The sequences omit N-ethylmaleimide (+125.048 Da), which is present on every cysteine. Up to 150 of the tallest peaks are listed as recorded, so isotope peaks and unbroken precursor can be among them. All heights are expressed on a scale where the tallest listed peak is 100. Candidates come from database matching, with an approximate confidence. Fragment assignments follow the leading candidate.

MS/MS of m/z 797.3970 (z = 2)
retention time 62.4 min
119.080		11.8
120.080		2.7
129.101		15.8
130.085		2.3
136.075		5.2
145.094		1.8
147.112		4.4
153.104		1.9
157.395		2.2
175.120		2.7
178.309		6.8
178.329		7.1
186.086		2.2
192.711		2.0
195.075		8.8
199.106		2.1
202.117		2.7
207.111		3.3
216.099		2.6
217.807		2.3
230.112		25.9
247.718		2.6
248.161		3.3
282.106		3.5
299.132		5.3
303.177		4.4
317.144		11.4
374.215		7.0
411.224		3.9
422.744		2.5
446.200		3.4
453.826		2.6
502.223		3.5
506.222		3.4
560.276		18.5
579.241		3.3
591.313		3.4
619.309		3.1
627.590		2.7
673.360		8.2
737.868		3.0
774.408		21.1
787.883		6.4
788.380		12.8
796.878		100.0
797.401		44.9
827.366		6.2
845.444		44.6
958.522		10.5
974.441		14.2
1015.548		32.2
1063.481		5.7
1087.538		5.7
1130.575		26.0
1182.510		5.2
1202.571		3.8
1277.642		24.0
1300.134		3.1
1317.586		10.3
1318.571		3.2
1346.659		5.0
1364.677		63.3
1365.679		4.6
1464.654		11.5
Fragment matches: {"120.080": "immonium F", "175.120": "y1", "202.117": "a2", "230.112": "b2", "299.132": "b3-18", "303.177": "y3", "317.144": "b3", "374.215": "y4", "446.200": "b4-18", "560.276": "y6", "579.241": "b5", "673.360": "y7", "737.868": "y15-18^2", "774.408": "y8", "845.444": "y9", "958.522": "y10", "1015.548": "y11", "1130.575": "y12", "1202.571": "b12-18", "1277.642": "y13", "1346.659": "y14-18", "1364.677": "y14", "1365.679": "y14+i"}
Peptide matches:
1. TQSFDGLATLGEAGAR (99%)
Elemental formula: C67H108N20O25 | Calculated monoisotopic mass: 1592.7794 Da | Intensity explained: 49% | Cleavages seen: 12 of 15 | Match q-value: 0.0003

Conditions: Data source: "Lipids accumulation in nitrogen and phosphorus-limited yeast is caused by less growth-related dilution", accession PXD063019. The study covers Yarrowia lipolytica and Rhodotorula toruloides. Sample details: strain: IFO0880; material: cells; method: label-free data-dependent acquisition, Orbitrap Fusion Lumos. The digestion used trypsin. Fragmentation | HCD.